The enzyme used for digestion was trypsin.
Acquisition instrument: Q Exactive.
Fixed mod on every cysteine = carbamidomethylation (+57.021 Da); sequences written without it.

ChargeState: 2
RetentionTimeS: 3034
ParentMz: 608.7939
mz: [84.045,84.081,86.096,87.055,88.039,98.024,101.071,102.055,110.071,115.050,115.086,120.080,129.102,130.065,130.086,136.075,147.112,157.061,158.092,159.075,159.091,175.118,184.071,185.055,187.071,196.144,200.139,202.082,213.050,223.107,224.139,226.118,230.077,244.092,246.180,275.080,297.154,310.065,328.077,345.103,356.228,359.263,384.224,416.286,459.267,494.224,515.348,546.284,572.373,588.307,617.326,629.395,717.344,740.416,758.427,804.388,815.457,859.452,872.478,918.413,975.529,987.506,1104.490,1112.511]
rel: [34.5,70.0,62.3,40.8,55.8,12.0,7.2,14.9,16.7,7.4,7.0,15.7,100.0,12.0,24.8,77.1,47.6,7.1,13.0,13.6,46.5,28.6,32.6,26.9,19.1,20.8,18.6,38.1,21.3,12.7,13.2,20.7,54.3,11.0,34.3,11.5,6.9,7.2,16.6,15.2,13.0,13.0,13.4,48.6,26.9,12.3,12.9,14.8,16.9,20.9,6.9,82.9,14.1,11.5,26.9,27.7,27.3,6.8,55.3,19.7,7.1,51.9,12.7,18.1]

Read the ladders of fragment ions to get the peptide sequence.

Taking the precursor at m/z 608.7939 with its charge of 2+, we get a neutral mass of 1215.573 Da.

y series (read from the C-terminus; start 19.018, water plus a proton):
y1 147.112: +128.094 = K
y2 246.180: +99.068 = V
y3 359.263: +113.083 = L/I
y4 416.286: +57.023 = G
y5 515.348: +99.062 = V
y6 572.373: +57.025 = G
y7 629.395: +57.022 = G
y(n) 815.457: +186.062 = maybe W, or A + D, or E + G; order not shown
y(n) 872.478: +57.021 = G
y(n) 987.506: +115.028 = D
The last y ion falls 229.07 short of MH+, which corresponds to maybe D + N; order not shown

We read the b series from the N-terminus, starting from a proton (1.007):
b2 230.077: +229.070 = maybe D + N; order not shown
b3 345.103: +115.026 = D

Combined: [gap 229.070]DG[gap 186.062]GGVGLVK. These steps give only the mass of each gap. L is written for L/I.

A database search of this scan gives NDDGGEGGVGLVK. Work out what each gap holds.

229.070 = ND (calculated 229.070)
186.062 = GE (calculated 186.064)
Peptide mass: 1215.573 Da (calculated).

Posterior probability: 99%
Assigned peaks:
84.05 → imm. E-H2O
84.08 → imm. K-NH3
86.10 → imm. L/I
87.06 → a1
88.04 → imm. D
102.06 → imm. E
115.05 → int GG
129.10 → y1-H2O
130.09 → y1-NH3
147.11 → y1
159.08 → int GE-CO
187.07 → int GE
202.08 → a2
213.05 → b2-NH3
230.08 → b2
244.09 → int GGE
246.18 → y2
328.08 → b3-NH3
345.10 → b3
359.26 → y3
416.29 → y4
515.35 → y5
572.37 → y6
629.40 → y7
815.46 → y9
872.48 → y10
987.51 → y11